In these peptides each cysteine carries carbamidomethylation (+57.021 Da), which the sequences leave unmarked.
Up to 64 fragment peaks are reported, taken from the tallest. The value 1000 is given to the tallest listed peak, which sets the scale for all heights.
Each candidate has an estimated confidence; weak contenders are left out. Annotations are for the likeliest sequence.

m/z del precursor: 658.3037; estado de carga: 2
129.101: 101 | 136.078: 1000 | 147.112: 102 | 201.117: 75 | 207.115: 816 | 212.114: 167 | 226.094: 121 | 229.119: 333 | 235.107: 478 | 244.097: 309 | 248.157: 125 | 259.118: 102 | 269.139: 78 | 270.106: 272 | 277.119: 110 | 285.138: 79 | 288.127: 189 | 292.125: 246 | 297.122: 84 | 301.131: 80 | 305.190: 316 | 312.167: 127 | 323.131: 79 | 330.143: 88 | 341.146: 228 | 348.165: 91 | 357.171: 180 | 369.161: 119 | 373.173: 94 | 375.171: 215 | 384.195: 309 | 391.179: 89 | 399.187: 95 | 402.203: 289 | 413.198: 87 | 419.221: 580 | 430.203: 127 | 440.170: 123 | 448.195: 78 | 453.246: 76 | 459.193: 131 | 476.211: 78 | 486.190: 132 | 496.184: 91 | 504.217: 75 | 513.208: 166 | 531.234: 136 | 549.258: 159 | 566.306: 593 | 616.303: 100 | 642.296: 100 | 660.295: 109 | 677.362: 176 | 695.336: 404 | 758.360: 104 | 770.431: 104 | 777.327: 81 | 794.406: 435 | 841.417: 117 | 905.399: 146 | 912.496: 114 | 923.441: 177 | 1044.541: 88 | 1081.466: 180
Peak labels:
y1 +K: 147.112
y2 +T: 248.157
y3 +G: 305.190
y4 +N: 419.221
y5 +F: 566.306
y6 +E: 695.336
y6++: 348.165
y7 +V: 794.406
y8 +E: 923.441
b2 +YA: 235.107
b3 +G: 292.125
y1-H2O: 129.101
y4-NH3: 402.203
y5-NH3: 549.258
y8-H2O: 905.399
b4-H2O: 375.171
b5-H2O: 504.217
a2: 207.115
int(EV): 229.119
int(EF): 277.119
imm Y: 136.078
Ranked matches:
* YAGTEVEFNGTK - 99%
Mass error: -12.4 ppm
Share of listed intensity explained: 55%
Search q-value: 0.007
From protein: 20 kDa chaperonin, chloroplastic (VNO77_22856, A0AAN9L3W1)
Precursor neutral mass: 1314.593 Da
Order not fixed by the main ion series: Y1-A2

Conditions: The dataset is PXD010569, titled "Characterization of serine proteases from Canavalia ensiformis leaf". The sample material stems from Canavalia ensiformis. Sample conditions: run type: fraction series; material: leaf; extract: water extract, benzamidine-sepharose affinity eluate (serine protease enriched); fraction: gel band 11. The sample was digested using trypsin. Note that the instrument was Q-Tof micro.